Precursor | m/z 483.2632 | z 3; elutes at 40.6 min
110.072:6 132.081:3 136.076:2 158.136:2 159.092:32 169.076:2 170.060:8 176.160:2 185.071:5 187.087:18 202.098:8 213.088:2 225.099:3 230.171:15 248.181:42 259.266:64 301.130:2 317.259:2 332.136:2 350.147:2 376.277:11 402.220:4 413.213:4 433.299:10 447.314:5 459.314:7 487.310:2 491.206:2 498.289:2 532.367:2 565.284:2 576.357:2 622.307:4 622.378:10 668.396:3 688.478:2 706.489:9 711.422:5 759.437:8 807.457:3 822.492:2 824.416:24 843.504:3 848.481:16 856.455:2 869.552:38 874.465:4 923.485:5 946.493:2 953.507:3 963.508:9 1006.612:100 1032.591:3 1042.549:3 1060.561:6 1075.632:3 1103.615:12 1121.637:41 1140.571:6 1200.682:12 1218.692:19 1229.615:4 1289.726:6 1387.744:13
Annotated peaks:
ion	m/z
y1 +K(tmt)	376.28
y2 +G	433.30
y3 +V	532.37
b2 +(tmt)-GD	402.22
b3 +Y	565.28
b4 +G	622.31
Imm-Y	136.08
tag ion	230.17
Peptide candidates:
#1 (tmt)-GDYGM(ox)FVGK(tmt), 90%
Molecular formula: C60[13C]8H104N12[15N]2O18S; Calculated monoisotopic mass: 1446.7583 Da; Error: +6.5 ppm; Cleavages seen: 6 of 8; Protein match: Nucleoside diphosphate kinase (ndk, P31103); Location: 104-112

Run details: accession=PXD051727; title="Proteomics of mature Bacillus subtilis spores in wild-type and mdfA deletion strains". Biological source: Bacillus subtilis PY79. Sample conditions: strain: PY79; material: mature spores; extract: high pH reversed-phase peptide fraction; fraction: 5. Protease: trypsin. For these measurements the instrument was Orbitrap Fusion.